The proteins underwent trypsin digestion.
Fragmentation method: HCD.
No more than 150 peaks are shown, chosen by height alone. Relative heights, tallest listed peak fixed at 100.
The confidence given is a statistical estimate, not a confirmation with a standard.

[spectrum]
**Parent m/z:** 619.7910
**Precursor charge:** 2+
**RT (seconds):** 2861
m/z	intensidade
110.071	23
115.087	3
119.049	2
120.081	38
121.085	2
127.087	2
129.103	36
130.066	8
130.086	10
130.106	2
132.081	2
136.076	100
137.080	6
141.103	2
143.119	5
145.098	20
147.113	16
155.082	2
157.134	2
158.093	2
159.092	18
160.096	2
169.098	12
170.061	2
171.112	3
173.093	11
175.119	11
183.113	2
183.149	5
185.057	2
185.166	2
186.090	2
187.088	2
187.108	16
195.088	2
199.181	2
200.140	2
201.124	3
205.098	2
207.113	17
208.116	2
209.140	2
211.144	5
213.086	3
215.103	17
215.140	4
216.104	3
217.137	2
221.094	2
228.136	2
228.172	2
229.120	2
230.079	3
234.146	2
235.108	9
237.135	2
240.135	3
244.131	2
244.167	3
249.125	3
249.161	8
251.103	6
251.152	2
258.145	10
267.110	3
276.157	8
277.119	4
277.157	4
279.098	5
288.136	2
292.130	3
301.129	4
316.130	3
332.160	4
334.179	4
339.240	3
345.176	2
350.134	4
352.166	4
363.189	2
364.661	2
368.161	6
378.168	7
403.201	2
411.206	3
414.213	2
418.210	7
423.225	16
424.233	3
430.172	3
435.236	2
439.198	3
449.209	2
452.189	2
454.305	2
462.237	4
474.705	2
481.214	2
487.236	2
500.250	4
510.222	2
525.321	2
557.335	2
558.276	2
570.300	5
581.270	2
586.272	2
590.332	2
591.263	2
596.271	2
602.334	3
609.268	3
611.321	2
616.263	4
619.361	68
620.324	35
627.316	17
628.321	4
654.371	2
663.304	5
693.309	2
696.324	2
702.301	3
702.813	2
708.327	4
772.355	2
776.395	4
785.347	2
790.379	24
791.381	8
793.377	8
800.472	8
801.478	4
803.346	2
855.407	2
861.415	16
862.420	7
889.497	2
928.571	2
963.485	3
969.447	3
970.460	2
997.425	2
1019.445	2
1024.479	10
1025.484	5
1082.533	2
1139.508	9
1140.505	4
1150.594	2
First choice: VDYAYGFFEK
Certainty: 0.99
Modified residues: none
Precursor error: +1.5 ppm
Explained intensity: 49%
Order not shown by the fragments: G6-F7
What each peak is: 120.081 is imm. F, 121.085 is imm. F isotope, 129.103 is y1-H2O+, 130.086 is y1-NH3+, 130.106 is y1-H2O+ isotope, 136.076 is imm. Y, 137.080 is imm. Y isotope, 147.113 is y1+, 187.108 is a2+, 205.098 is internal GF, 207.113 is internal YA-CO, 208.116 is internal YA-CO isotope, 215.103 is b2+, 221.094 is internal YG, 235.108 is internal YA, 249.125 is internal FE-CO, 251.103 is internal DY-CO, 258.145 is y2-H2O+, 276.157 is y2+, 277.119 is internal FE, 277.157 is y2+ isotope, 279.098 is internal DY, 292.130 is internal AYG, 350.134 is internal DYA, 352.166 is internal GFF, 368.161 is internal YGF, 378.168 is b3+, 423.225 is y3+, 439.198 is internal AYGF, 449.209 is b4+, 627.316 is y5+, 628.321 is y5+ isotope, 790.379 is y6+, 791.381 is y6+ isotope, 861.415 is y7+, 862.420 is y7+ isotope, 1024.479 is y8+, 1025.484 is y8+ isotope, 1139.508 is y9+, 1140.505 is y9+ isotope